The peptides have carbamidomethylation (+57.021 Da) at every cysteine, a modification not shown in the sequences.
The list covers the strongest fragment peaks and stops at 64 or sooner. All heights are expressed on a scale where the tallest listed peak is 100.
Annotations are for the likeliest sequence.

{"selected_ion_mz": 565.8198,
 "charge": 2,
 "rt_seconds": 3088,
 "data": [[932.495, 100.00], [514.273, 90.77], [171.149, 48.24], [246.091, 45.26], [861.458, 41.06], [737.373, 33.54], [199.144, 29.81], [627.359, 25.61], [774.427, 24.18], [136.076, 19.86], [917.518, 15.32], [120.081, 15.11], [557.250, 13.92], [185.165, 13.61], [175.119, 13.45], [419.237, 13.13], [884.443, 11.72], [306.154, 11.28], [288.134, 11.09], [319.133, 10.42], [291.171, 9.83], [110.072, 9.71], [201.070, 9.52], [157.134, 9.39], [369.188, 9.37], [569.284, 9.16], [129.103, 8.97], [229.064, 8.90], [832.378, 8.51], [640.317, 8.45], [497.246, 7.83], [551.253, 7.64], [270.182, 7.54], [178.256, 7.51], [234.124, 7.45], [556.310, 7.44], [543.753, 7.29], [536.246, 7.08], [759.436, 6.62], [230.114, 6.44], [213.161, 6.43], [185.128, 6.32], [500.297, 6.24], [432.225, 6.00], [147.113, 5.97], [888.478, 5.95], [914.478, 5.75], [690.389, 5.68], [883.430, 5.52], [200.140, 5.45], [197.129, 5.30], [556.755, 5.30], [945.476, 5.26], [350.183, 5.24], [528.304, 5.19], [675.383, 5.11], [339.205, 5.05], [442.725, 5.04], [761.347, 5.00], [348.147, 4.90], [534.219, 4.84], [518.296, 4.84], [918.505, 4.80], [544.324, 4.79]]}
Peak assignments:
m/z 120.081: F immonium
m/z 171.149: a2
m/z 175.119: y1
m/z 199.144: b2
m/z 270.182: b3
m/z 339.205: b4-H2O
m/z 497.246: y5-NH3
m/z 514.273: y5
m/z 627.359: y6
m/z 774.427: y7
m/z 861.458: y8
m/z 914.478: y9-H2O
m/z 932.495: y9
Best candidate: VVASFLPGQGR
Posterior probability: 99%
Modifications: none | Share of listed intensity explained: 47% | Measured neutral mass: 1129.625 Da | Order taken from the database: P7-G10

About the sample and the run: Sample organism: Moorella thermoacetica ATCC 39073. Sample conditions: strain: ATCC 39073. Proteolysis: trypsin. The instrument in this experiment was Orbitrap Fusion Lumos; ions were fragmented by HCD.